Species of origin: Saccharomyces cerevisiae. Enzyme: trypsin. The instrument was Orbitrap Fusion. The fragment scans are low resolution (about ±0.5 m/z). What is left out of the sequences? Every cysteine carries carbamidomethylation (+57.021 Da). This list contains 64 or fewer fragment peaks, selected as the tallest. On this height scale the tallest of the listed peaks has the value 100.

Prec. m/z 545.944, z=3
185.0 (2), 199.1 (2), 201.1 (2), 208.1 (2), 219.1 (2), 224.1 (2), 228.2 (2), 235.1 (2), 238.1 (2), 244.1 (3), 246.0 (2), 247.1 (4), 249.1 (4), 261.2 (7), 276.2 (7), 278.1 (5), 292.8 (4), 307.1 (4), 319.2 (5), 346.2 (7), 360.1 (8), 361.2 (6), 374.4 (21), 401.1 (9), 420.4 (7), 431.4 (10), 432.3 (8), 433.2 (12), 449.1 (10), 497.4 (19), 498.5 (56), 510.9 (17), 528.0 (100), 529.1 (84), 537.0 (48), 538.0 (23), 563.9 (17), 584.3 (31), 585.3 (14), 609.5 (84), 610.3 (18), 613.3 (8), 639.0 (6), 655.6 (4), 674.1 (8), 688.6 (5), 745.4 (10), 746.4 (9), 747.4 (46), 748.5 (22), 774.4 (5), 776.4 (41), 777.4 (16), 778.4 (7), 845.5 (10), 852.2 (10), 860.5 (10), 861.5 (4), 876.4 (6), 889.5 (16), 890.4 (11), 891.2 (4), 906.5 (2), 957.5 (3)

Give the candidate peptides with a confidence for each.
[Formyl]-DFKPPYIYSHVNK - 85%

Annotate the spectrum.
y10++ (609.5), y12+++ (498.5), y6 (747.4), b6 (776.4), y5 (584.3), y6 iso1 (748.5), y6++ (374.4), y4 or b12+++ (497.4), b6 iso1 (777.4), b7 (889.5), b7 iso1 (890.4), y7 (860.5), b12++ (745.4), b5 (613.3), y2 (261.2), b10++ (639.0), y5++ (292.8), y7 iso1 (861.5), b5++ (307.1)

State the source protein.
SWI/SNF global transcription activator complex subunit SWP82 (SWP82, P43554), residues 561 to 573.

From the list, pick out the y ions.
y2, y5, y6, y7, y10 and y12.

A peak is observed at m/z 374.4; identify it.
m/z 374.4 is assigned as y6++, that is, the last 6 residues (YSHVNK), charge 2+.

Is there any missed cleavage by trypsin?
No site was missed.